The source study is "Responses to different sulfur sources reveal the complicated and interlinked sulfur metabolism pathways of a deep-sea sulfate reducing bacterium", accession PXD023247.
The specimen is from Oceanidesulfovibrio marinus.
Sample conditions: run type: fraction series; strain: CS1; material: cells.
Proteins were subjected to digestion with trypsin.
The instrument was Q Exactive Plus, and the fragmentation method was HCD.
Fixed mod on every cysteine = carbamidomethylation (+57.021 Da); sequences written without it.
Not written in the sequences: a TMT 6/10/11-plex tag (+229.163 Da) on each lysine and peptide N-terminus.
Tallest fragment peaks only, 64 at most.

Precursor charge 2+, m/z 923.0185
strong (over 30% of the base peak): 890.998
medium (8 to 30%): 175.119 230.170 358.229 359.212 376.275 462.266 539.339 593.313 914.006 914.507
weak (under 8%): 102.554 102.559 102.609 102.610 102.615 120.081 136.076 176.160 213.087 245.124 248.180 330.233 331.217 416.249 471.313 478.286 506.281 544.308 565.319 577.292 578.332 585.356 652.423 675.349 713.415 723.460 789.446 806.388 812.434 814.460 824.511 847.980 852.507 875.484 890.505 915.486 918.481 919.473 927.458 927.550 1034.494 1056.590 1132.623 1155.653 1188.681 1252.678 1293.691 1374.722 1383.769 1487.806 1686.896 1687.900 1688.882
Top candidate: QINQTIEVIDSISR (almost certain)
Modifications: only the fixed ones
Mass error: +1.0 ppm
Bonds covered: 11 of 13
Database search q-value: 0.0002
Precursor neutral mass: 1844.022 Da
Annotated peaks:
| m/z | ion |
|---|---|
| 175.12 | y(1) |
| 230.17 | whole tag |
| 245.12 | y(2)-NH3 |
| 330.23 | a(1) |
| 358.23 | b(1) |
| 462.27 | y(4) |
| 471.31 | b(2) |
| 577.29 | y(5) |
| 585.36 | b(3) |
| 713.42 | b(4) |
| 789.45 | y(7) |
| 814.46 | b(5) |
| 914.01 | p-H2O++ |
| 914.51 | p-NH3++ |
| 918.48 | y(8) |
| 927.55 | b(6) |
| 1056.59 | b(7) |
| 1132.62 | y(10) |
| 1155.65 | b(8) |
| 1374.72 | y(12) |
| 1383.77 | b(10) |
| 1487.81 | y(13) |
Probable second peptide in the scan: EFSPGM[Oxidation]VEAIYK (2+), giving y(1) 376.28, b(2) 506.28, y(2) 539.34, b(3) 593.31, y(3) 652.42, y(4) 723.46, y(5) 852.51, y(9) 1252.68